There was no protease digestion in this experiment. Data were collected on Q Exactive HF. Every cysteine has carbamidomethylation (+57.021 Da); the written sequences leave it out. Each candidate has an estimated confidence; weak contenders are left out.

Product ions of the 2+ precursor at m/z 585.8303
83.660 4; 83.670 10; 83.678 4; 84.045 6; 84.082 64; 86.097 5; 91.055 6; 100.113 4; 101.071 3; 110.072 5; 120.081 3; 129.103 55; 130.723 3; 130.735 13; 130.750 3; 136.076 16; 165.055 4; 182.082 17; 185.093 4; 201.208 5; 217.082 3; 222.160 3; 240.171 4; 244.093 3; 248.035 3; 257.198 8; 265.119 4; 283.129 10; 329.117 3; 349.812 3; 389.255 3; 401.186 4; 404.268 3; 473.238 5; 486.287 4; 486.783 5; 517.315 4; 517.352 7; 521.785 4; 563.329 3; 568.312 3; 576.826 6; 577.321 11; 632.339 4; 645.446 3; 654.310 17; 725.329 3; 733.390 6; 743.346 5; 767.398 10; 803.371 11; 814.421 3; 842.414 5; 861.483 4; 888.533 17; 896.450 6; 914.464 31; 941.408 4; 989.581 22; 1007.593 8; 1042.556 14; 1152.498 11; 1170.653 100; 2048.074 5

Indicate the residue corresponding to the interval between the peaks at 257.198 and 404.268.
The residue matching the gap of 147.070 is phenylalanine (F), residue mass 147.068.

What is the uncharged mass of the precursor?
1169.646 Da, obtained as 2 × (m/z − 1.00728).

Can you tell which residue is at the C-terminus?
Tyrosine, i.e. Y.

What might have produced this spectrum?
KKFLKQDTY (99%)

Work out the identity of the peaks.
1170.653	precursor
84.082	imm(K-NH3)
914.464	y7
989.581	b8
888.533	b7
182.082	y1
654.310	y5
136.076	imm(Y)
1042.556	y8
577.321	precursor-NH3^2
283.129	y2
767.398	y6
257.198	b2
517.352	b4
896.450	y7-H2O
84.045	imm(Q-NH3)
576.826	precursor-H2O^2
86.097	imm(L/I)
486.783	b8-NH3^2
473.238	KQDT internal
521.785	y8^2
517.315	FLKQ internal
486.287	b8-H2O^2
240.171	b2-NH3
265.119	y2-H2O
101.071	imm(Q)
389.255	KFL internal
120.081	imm(F)
645.446	b5
404.268	b3